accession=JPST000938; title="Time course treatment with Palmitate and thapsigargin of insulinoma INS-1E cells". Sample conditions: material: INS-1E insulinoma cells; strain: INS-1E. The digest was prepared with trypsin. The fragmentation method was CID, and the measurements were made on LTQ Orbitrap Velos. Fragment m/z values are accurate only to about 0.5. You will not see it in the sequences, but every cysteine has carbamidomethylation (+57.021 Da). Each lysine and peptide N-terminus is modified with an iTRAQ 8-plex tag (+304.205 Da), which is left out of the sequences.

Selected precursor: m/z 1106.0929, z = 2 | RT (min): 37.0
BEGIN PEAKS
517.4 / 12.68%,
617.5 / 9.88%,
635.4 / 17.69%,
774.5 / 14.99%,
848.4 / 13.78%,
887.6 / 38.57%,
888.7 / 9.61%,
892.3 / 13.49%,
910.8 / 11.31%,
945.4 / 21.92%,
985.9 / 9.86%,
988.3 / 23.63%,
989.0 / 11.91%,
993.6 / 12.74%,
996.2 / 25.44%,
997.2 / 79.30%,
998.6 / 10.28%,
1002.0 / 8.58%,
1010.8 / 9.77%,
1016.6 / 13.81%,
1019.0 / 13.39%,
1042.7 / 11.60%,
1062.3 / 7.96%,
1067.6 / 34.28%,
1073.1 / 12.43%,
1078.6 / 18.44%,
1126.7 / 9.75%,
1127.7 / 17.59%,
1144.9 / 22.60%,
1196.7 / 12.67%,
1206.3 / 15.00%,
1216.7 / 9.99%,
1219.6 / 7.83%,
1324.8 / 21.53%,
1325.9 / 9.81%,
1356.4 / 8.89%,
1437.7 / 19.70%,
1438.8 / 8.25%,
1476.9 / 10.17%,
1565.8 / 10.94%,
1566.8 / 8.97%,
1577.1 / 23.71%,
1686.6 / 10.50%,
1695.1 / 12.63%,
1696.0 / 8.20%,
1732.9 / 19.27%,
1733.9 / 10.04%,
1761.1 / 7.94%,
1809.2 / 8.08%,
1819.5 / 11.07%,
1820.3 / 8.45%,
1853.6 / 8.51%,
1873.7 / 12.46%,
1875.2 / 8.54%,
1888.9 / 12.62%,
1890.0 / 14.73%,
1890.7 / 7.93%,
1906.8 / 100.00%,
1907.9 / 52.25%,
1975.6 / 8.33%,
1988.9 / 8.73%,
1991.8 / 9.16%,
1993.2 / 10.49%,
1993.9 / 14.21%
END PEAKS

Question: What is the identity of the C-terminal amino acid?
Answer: It is arginine (R).

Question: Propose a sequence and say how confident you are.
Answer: SNEKQELQELNDR
Certainty: near certain, 99%
Other possibilities: nothing close

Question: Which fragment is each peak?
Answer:
y4+ 517.4
b3-H2O+ 617.5
b3+ 635.4
y6+ 774.5
y7+ 887.6
y7+ iso1 888.7
y12++ 910.8
y8-H2O+ 998.6
y8+ 1016.6
b4+ 1067.6
y9-H2O+ 1126.7
b6+ 1324.8
b6+ iso1 1325.9
y10+ 1577.1
b9+ 1695.1
b9+ iso1 1696.0

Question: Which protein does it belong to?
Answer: Peripherin (Prph, P21807, Rattus norvegicus), residues 92 to 104; the same sequence is also encoded elsewhere (other genes: 1).

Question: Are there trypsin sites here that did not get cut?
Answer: The chain stayed uncut after K4, which makes 1.

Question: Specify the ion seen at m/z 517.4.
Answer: The ion y4+ accounts for m/z 517.4: the last 4 residues (LNDR), charge 1+.